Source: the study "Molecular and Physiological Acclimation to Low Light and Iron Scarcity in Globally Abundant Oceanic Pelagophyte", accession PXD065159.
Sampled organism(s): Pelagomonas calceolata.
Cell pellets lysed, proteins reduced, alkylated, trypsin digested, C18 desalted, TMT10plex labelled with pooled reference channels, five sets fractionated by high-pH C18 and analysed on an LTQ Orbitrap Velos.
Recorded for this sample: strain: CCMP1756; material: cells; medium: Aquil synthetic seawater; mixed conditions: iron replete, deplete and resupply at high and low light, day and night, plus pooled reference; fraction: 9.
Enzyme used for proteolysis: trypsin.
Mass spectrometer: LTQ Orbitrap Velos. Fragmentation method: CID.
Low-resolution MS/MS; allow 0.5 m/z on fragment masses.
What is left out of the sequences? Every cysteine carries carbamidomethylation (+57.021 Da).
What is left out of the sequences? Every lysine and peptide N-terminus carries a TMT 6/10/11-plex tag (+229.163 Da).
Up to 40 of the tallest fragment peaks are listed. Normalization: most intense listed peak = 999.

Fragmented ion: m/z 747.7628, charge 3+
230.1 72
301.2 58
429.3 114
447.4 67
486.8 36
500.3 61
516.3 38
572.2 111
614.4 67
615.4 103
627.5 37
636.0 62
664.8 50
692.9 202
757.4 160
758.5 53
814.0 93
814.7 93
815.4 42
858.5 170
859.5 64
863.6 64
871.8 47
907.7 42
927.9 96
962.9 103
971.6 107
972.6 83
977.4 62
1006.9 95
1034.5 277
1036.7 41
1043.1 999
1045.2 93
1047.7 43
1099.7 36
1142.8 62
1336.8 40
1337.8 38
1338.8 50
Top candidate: AQANDEIQGIKVQVGGR, probability 99%
Share of listed intensity explained: 54%
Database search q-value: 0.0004
Protein: Small ribosomal subunit protein uS3c (PCAL00307_LOCUS2754, A0A7S4E360)
Residues: 95-111
Protein's organism: Pelagomonas calceolata
Fragment annotation: 516.3 y(5), 615.4 y(6) +V, 972.6 y(7) +K, 1142.8 y(9) +GI, 572.2 y(9)^2, 636.0 y(10)^2 +Q, 692.9 y(11)^2 +I, 757.4 y(12)^2 +E, 814.7 y(13)^2 +D, 871.8 y(14)^2 +N, 301.2 b(1) +A, 429.3 b(2) +Q, 500.3 b(3) +A, 614.4 b(4) +N, 858.5 b(6) +DE, 971.6 b(7) +I, 1099.7 b(8) +Q, 814.0 b(11)^2 +GIK, 863.6 b(12)^2 +V, 927.9 b(13)^2 +Q, 977.4 b(14)^2 +V, 1034.5 b(16)^2 +GG, 859.5 b(6)+i